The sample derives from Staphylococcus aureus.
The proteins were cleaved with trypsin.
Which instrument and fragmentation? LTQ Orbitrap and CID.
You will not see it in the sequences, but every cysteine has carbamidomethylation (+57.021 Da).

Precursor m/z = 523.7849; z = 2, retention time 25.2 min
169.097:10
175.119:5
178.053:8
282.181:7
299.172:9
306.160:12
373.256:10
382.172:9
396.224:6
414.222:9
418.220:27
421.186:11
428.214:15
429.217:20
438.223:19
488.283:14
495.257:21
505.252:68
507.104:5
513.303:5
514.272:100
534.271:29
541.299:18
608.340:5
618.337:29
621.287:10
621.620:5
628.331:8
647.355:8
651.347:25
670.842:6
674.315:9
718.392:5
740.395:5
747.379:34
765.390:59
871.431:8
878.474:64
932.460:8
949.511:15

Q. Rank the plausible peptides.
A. PAINYDVVR
Certainty: very high, 99%

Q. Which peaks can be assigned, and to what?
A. 169.10 is b2; 175.12 is y1; 282.18 is b3; 299.17 is AIN internal; 373.26 is y3; 396.22 is b4; 488.28 is y4; 651.35 is y5; 674.32 is b6; 747.38 is y6-H2O; 765.39 is y6; 878.47 is y7; 949.51 is y8

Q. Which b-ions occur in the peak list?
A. b2, b3, b4 and b6.